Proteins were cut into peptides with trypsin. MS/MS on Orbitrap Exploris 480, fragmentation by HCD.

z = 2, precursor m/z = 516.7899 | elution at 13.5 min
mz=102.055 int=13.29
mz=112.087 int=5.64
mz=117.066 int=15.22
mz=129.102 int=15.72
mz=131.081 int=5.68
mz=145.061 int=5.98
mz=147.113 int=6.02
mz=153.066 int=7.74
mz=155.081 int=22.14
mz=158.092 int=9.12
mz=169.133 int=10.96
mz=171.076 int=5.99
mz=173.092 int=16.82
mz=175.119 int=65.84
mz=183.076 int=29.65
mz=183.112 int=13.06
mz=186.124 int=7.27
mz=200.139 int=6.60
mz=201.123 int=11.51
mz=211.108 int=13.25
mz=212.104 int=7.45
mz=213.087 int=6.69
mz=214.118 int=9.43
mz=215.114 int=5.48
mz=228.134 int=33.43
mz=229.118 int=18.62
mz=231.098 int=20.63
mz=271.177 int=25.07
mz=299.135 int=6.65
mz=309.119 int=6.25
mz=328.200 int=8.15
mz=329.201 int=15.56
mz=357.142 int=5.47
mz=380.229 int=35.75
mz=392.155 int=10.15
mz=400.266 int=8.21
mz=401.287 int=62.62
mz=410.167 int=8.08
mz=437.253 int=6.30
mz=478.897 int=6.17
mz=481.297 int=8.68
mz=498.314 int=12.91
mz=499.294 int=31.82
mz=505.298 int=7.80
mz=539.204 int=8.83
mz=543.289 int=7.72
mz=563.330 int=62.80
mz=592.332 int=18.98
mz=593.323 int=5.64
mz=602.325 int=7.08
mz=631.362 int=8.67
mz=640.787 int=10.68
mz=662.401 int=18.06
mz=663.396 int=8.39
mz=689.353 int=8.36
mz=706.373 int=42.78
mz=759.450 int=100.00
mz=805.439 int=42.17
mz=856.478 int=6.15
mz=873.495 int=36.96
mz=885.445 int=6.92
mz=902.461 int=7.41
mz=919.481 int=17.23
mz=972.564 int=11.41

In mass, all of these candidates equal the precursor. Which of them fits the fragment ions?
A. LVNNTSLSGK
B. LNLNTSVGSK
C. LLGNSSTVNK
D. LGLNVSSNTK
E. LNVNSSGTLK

E, namely LNVNSSGTLK. Per candidate, the matched b and y ions number 4 for A, 4 for B, 2 for C, 2 for D and 7 for E.

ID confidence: high
Interpreted peaks: y1 = 147.113 | y5 = 505.298 | y6 = 592.332 | y7 = 706.373 | y8 = 805.439 | y9 = 919.481 | b2 = 228.134 | y1-H2O = 129.102 | y7-NH3 = 689.353 | y9-NH3 = 902.461 | b2-NH3 = 211.108 | a2 = 200.139
Further peaks fit a co-eluting peptide: EAGSTEVNPVYRPK (3+, m/z 516.27): y3 = 400.266 | y4 = 563.330 | y5 = 662.401 | y6 = 759.450 | y7 = 873.495 | y8 = 972.564